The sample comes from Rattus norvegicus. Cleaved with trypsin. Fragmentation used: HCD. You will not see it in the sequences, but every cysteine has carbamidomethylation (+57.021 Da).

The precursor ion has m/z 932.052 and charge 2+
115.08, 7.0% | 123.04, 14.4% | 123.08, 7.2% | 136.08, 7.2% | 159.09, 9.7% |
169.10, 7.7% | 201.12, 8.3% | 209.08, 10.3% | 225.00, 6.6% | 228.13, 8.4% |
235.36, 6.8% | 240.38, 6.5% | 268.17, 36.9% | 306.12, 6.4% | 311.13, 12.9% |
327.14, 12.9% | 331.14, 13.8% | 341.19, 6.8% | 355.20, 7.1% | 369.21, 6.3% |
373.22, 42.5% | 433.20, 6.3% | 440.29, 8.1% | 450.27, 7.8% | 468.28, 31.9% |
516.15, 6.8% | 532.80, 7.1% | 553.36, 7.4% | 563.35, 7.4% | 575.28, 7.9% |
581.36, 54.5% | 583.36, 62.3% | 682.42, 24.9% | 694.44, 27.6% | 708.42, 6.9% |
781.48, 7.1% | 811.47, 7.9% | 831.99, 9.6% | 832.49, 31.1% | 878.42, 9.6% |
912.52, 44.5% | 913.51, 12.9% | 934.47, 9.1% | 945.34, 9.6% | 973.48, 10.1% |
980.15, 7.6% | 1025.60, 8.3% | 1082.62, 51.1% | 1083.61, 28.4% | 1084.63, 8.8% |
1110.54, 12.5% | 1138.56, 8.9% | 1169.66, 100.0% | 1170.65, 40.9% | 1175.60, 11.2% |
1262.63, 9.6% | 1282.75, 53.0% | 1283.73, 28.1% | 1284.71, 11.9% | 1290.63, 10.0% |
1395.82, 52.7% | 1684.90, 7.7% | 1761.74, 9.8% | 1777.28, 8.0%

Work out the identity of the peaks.
y3 +PTR: 373.22
y5 +PI: 583.36
y6 +V: 682.42
y7 +E: 811.47
y8 +T: 912.52
y9 +L: 1025.60
y10 +G: 1082.62
y11 +S: 1169.66
y12 +L: 1282.75
y13 +L: 1395.82
y16²⁺ +PAV: 831.99
b2 +LS: 201.12
b4 +PA: 369.21
b5 +V: 468.28
b6 +L: 581.36
b7 +L: 694.44
b8 +S: 781.48
b5-H2O: 450.27
b6-H2O: 563.35
a5: 440.29
PA internal: 169.10
PAV internal: 268.17
SPAV internal: 355.20

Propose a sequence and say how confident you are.
#1 LSPAVLLSGLTEVPIPTR (0.99)

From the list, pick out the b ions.
b2, b4, b5, b6, b7 and b8.

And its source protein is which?
Electroneutral sodium bicarbonate exchanger 1 (Slc4a8, Q6RVG2), residues 321 to 338.

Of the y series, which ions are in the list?
y3, y5, y6, y7, y8, y9, y10, y11, y12, y13 and y16.

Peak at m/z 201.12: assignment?
The ion b2 gives the peak at m/z 201.12; it corresponds to the first 2 residues (LS), charge 1+.